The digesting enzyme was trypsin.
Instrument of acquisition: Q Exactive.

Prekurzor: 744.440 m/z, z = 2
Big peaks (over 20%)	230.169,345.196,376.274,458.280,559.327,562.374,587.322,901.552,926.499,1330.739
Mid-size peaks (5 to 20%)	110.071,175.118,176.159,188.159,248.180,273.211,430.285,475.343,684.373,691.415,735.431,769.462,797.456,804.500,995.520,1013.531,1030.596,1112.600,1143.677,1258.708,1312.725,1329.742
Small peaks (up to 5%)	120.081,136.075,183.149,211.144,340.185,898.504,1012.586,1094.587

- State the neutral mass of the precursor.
  Result 1486.865 Da; calc: (m/z − 1.00728) × 2.

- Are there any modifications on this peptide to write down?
  Yes. To report: a TMT 6/10/11-plex tag on the N-terminus and a TMT 6/10/11-plex tag on K9.

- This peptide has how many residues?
  Length: 9 residues.

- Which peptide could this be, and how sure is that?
  (tmt)-DLEPLESVK(tmt) (confidence 99%)

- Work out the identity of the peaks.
  183.149  internal-PL-CO
211.144  internal-PL
230.169  cleaved tag
340.185  internal-LEP
345.196  b1
376.274  y1
430.285  a2
458.280  b2
475.343  y2
559.327  a3
562.374  y3
587.322  b3
684.373  b4
691.415  y4
735.431  precursor-H2O²⁺
769.462  a5
797.456  b5
804.500  y5
898.504  a6
901.552  y6
926.499  b6
995.520  b7-H2O
1012.586  y7-H2O
1013.531  b7
1030.596  y7
1094.587  b8-H2O
1112.600  b8
1143.677  y8

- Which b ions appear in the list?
  b1, b2, b3, b4, b5, b6, b7 and b8.

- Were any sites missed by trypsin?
  None.

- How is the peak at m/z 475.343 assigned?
  m/z 475.343, ion y2, the last 2 residues (VK), charge 1+.